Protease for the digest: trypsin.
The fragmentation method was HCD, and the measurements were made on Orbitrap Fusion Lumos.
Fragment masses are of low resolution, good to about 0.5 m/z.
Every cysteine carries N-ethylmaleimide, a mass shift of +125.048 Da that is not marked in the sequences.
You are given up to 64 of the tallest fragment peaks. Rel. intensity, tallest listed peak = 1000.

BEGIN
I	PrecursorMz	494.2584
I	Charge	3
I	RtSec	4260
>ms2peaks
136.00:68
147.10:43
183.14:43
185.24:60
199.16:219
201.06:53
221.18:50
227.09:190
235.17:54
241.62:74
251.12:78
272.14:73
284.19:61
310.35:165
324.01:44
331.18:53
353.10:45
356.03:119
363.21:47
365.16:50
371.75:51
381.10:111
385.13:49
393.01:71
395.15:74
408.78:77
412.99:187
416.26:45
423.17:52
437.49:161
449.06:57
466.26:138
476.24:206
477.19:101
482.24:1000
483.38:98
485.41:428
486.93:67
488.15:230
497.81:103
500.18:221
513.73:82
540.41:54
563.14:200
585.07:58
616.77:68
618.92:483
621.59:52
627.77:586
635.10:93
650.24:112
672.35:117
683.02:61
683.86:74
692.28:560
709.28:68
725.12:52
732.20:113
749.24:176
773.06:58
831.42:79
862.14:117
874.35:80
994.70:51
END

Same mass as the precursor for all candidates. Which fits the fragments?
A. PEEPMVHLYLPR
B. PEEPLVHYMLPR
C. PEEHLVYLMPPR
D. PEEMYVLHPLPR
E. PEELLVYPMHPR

PEEMYVLHPLPR (D). The b and y ion matches total 10 for A, 9 for B, 10 for C, 21 for D and 8 for E.

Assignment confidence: secure, 99%
Explained peaks:
m/z 272.14: y2
m/z 385.13: y3
m/z 482.24: y4
m/z 241.62: y4++
m/z 310.35: y5++
m/z 732.20: y6
m/z 831.42: y7
m/z 416.26: y7++
m/z 497.81: y8++
m/z 563.14: y9++
m/z 627.77: y10++
m/z 692.28: y11++
m/z 227.09: b2
m/z 356.03: b3
m/z 650.24: b5
m/z 749.24: b6
m/z 862.14: b7
m/z 500.18: b8++
m/z 199.16: a2
m/z 618.92: y10-H2O++ or y5
m/z 488.15: precursor-H2O+++
m/z 136.00: immonium Y
m/z 483.38: y4 iso1